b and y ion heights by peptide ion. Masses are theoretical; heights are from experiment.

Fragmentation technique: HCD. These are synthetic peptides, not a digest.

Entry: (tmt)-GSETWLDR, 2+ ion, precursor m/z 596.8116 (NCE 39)
1. 175.119[1.00] <y1>
2. 287.192[0.06] <b1>
3. 290.146[0.04] <y2>
4. 374.224[0.06] <b2>
5. 403.230[0.04] <y3>
6. 503.266[0.23] <b3>
7. 589.309[0.05] <y4>
8. 604.314[0.48] <b4>
9. 690.357[0.12] <y5>
10. 790.393[0.27] <b5>
11. 819.400[0.01] <y6>
12. 903.477[0.06] <b6>
13. 906.432[0.03] <y7>
14. 1018.504[0.24] <b7>

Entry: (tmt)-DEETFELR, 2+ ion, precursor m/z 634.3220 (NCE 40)
1. 175.119[0.89] <y1>
2. 288.203[1.00] <y2>
3. 345.197[0.28] <b1>
4. 417.246[0.03] <y3>
5. 474.240[0.14] <b2>
6. 564.314[0.03] <y4>
7. 603.282[0.23] <b3>
8. 665.362[0.08] <y5>
9. 704.330[0.26] <b4>
10. 794.404[0.05] <y6>
11. 851.398[0.13] <b5>
12. 923.447[0.12] <y7>
13. 980.441[0.15] <b6>

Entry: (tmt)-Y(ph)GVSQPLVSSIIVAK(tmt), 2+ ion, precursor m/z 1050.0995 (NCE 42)
1. 376.276[0.95] <y1>
2. 447.313[0.79] <y2>
3. 473.200[0.43] <b1>
4. 530.221[0.57] <b2>
5. 546.381[0.50] <y3>
6. 629.290[0.58] <b3>
7. 659.465[0.34] <y4>
8. 716.322[0.28] <b4>
9. 772.549[0.08] <y5>
10. 844.380[1.00] <b5>
11. 859.581[0.10] <y6>
12. 941.433[0.09] <b6>
13. 946.613[0.22] <y7>
14. 1054.517[0.21] <b7>
15. 1153.586[0.12] <b8>
16. 1255.819[0.12] <y10>

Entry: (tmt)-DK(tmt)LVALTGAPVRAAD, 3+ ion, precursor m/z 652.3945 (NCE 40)
1. 134.045[0.04] <y1>
2. 205.082[0.04] <y2>
3. 314.674[0.05] <y6++>
4. 345.197[0.27] <b1>
5. 351.731[0.32] <b2++>
6. 408.273[0.71] <b3++>
7. 432.220[0.05] <y4>
8. 457.807[0.98] <b4++>
9. 493.326[1.00] <b5++>
10. 531.289[0.03] <y5>
11. 549.868[0.38] <b6++>
12. 600.392[0.16] <b7++>
13. 628.341[0.23] <y6>
14. 628.903[0.41] <b8++>
15. 664.421[0.39] <b9++>
16. 699.378[0.06] <y7>
17. 702.455[0.04] <b2>
18. 712.948[0.01] <b10++>
19. 756.400[0.28] <y8>
20. 762.482[0.04] <b11++>
21. 805.993[0.12] <y14++>
22. 815.539[0.05] <b3>
23. 857.448[0.36] <y9>
24. 914.608[0.06] <b4>
25. 970.532[0.17] <y10>
26. 985.645[0.05] <b5>
27. 1041.569[0.30] <y11>
28. 1098.729[0.02] <b6>
29. 1140.637[0.10] <y12>
30. 1253.721[0.04] <y13>
31. 1256.798[0.02] <b8>
32. 1327.835[0.02] <b9>

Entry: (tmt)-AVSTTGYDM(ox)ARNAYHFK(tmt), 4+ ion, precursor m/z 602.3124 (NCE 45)
1. 301.207[0.61] <b1>
2. 330.705[0.15] <y3++>
3. 376.276[0.89] <y1>
4. 400.276[0.51] <b2>
5. 447.755[0.02] <y5++>
6. 487.308[0.45] <b3>
7. 523.344[1.00] <y2>
8. 582.827[0.02] <y7++>
9. 588.355[0.21] <b4>
10. 618.346[0.07] <y8++>
11. 660.403[0.24] <y3>
12. 689.403[0.12] <b5>
13. 699.848[0.03] <b11++>
14. 749.377[0.02] <y10++>
15. 756.869[0.05] <b12++>
16. 792.388[0.04] <b13++>
17. 823.466[0.06] <y4>
18. 894.503[0.04] <y5>
19. 909.488[0.05] <b7>
20. 1024.515[0.16] <b8>

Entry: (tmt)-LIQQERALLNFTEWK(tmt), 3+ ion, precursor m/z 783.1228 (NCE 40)
1. 343.254[0.70] <b1>
2. 346.202[0.02] <y3++>
3. 376.276[1.00] <y1>
4. 456.338[0.43] <b2>
5. 499.303[0.16] <b6++>
6. 534.822[0.07] <b7++>
7. 562.355[0.68] <y2>
8. 584.397[0.35] <b3>
9. 591.364[0.12] <b8++>
10. 647.906[0.09] <b9++>
11. 691.398[0.28] <y3>
12. 704.927[0.32] <b10++>
13. 712.456[0.21] <b4>
14. 753.935[0.14] <y10++>
15. 778.462[0.11] <b11++>
16. 792.445[0.40] <y4>
17. 828.985[0.13] <b12++>
18. 841.498[0.17] <b5>
19. 882.486[0.07] <y12++>
20. 893.507[0.28] <b13++>
21. 939.514[0.21] <y5>
22. 946.515[0.10] <y13++>
23. 986.546[0.04] <b14++>
24. 997.599[0.05] <b6>
25. 1003.057[0.18] <y14++>
26. 1053.557[0.27] <y6>
27. 1068.636[0.07] <b7>
28. 1166.641[0.13] <y7>
29. 1181.720[0.04] <b8>
30. 1279.725[0.06] <y8>
31. 1294.804[0.05] <b9>
32. 1350.762[0.11] <y9>
33. 1408.847[0.16] <b10>
34. 1786.006[0.05] <b13>

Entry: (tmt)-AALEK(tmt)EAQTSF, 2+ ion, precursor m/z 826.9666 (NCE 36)
1. 166.086[0.04] <y1>
2. 253.118[0.05] <y2>
3. 301.207[0.38] <b1>
4. 354.166[0.01] <y3>
5. 372.244[0.41] <b2>
6. 485.328[0.29] <b3>
7. 486.318[0.19] <b5++>
8. 550.839[0.73] <b6++>
9. 586.358[0.64] <b7++>
10. 614.371[0.42] <b4>
11. 650.387[1.00] <b8++>
12. 700.911[0.36] <b9++>
13. 744.427[0.24] <b10++>
14. 971.629[0.07] <b5>
15. 1039.562[0.20] <y7>
16. 1100.672[0.14] <b6>
17. 1168.605[0.13] <y8>
18. 1171.709[0.08] <b7>
19. 1281.689[0.11] <y9>
20. 1299.767[0.05] <b8>
21. 1352.726[0.18] <y10>

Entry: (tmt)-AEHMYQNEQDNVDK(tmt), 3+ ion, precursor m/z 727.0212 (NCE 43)
1. 284.158[0.59] <b3++>
2. 301.207[0.13] <b1>
3. 349.678[0.23] <b4++>
4. 376.276[0.57] <y1>
5. 430.250[0.66] <b2>
6. 431.210[0.07] <b5++>
7. 491.303[0.33] <y2>
8. 495.239[0.07] <b6++>
9. 552.261[0.03] <b7++>
10. 567.309[1.00] <b3>
11. 590.371[0.10] <y3>
12. 616.782[0.03] <b8++>
13. 698.349[0.29] <b4>
14. 704.414[0.10] <y4>
15. 819.441[0.06] <y5>
16. 861.413[0.08] <b5>
17. 947.500[0.02] <y6>
18. 989.471[0.02] <b6>
19. 1103.514[0.01] <b7>